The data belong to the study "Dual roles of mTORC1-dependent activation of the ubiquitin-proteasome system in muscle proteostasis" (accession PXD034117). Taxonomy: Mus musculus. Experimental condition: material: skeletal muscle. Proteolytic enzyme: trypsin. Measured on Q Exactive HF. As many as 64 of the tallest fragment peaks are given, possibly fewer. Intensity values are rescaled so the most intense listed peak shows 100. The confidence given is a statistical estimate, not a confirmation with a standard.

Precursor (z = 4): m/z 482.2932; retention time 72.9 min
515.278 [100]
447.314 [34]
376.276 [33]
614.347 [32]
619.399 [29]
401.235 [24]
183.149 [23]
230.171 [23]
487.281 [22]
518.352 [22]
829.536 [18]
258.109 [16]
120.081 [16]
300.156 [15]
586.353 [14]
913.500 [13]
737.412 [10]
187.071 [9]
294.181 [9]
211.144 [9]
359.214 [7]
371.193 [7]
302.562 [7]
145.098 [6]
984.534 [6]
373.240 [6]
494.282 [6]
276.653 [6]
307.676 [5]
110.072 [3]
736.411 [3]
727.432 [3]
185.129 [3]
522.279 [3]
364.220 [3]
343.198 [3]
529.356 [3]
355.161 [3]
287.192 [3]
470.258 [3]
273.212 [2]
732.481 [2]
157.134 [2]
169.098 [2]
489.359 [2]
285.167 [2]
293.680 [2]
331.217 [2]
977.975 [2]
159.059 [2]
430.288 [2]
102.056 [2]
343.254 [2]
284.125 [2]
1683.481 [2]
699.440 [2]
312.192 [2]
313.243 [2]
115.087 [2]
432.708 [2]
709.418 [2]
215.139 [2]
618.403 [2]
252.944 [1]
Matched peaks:
ion	m/z
y1	376.276
y2	447.314
y3	518.352
y4	619.399
y5	732.481
y6	829.536
b1	287.192
b2	401.235
b3	515.278
b4	614.347
b5	727.432
b7	913.500
b8	984.534
y2-17	430.288
b5-18	709.418
a2	373.240
a3	487.281
a4	586.353
a5	699.440
int(LA-28)	157.134
int(IP-28)	183.149
int(LA)	185.129
int(AD)	187.071
int(IP)	211.144
int(IT)	215.139
int(ADA)	258.109
int(PIT-18)	294.181
int(LAD)	300.156
int(PIT)	312.192
int(LADA)	371.193
whole tag	230.171
First choice: [+229.1629]-GNNVLADAIPITAAK[+229.1629]
Match confidence: near certain, 99%
Alternatives: -
Monoisotopic mass: 1925.1352 Da | Mass error: +4.4 ppm | Intensity explained: 81% | Bonds covered: 13 of 14 | Precursor neutral mass: 1925.144 Da | Order taken from the database: A6-D7